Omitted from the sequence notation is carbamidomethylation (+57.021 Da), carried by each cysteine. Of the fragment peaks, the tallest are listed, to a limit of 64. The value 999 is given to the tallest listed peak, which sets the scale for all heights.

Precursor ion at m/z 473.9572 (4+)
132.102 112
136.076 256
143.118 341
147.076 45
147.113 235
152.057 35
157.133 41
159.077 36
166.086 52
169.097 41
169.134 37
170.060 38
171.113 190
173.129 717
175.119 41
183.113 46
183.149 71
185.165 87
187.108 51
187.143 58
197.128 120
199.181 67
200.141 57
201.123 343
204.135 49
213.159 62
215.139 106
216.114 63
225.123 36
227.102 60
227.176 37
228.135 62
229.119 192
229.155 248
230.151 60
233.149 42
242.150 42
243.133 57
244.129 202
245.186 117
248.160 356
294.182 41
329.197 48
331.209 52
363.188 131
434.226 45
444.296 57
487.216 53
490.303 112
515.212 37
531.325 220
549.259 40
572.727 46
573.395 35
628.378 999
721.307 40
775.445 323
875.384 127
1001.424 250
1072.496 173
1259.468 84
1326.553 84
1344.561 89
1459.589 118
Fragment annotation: 147.113 [y1+], 248.160 [y2+], 363.188 [y3+], 434.226 [y4+], 201.123 [b2+], 1001.424 [b9+], 1344.561 [b12+], 1459.589 [b13+], 230.151 [y2-H2O+], 183.113 [b2-H2O+], 1326.553 [b12-H2O+], 173.129 [a2+], 136.076 [imm(Y)]
Leading candidate: SIVDLYTGNVEDDADTK and a calcium ion in place of two protons (+37.947 Da), position not fixed by the fragments
How sure: 40%
Also possible: anything else (60%)
Measured neutral mass: 1891.800 Da

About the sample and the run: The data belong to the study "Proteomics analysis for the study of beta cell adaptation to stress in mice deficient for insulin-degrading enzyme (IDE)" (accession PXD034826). This sample is of Mus musculus origin. Sample conditions: strain: NOD; material: pancreatic islets. The digesting enzyme was trypsin. Instrument used: timsTOF. These are deconvoluted peaks, so an ion of higher charge, the precursor included, can appear at its 1+ m/z.